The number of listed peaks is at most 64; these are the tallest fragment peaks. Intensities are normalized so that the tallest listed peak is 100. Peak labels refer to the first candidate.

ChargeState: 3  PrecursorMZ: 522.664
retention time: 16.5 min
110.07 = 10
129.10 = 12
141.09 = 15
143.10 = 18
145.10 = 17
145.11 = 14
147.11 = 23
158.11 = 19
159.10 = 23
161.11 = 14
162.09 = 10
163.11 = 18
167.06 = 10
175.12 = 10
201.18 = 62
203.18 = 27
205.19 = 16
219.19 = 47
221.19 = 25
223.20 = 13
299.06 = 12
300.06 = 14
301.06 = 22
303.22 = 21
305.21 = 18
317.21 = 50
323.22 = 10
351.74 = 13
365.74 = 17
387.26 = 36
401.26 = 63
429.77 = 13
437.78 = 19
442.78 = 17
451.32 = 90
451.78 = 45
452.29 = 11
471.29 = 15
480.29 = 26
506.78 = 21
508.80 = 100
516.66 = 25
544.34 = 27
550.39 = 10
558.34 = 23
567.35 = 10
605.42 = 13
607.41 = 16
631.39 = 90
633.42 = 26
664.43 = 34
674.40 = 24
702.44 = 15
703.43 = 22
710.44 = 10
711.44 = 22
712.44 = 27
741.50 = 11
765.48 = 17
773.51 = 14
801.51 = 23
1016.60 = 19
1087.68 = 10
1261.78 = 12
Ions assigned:
451.32 → y1
550.39 → y2
664.43 → y3
633.42 → b3
317.21 → b3²⁺
451.78 → b6²⁺
1016.60 → b7
508.80 → b7²⁺
558.34 → b8²⁺
442.78 → b6-H2O²⁺
605.42 → a3
516.66 → precursor-H2O³⁺
305.21 → whole tag
Suggested sequence: LK[+304.2054]STAPNVK[+304.2054]
Assignment confidence: good, 85%
Mods: an iTRAQ 8-plex tag on K2 and an iTRAQ 8-plex tag on K9
Theoretical neutral mass: 1564.9762 Da
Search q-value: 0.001
Source protein: ubiquitinyl hydrolase 1 (C7M84_018396, A0A423SHS6)
Protein positions: 890-898
Taxon: Penaeus vannamei
Neutral mass: 1564.970 Da
Stretches of unproven order: L1-S3, T4-P6

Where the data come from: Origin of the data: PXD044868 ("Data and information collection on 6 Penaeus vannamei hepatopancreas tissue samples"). Taxonomy: Penaeus vannamei. Sample details: material: hepatopancreas; treatment: white spot syndrome virus infection; time: 12 h post infection. The peptides result from digestion with trypsin. The instrument used was Q Exactive HF.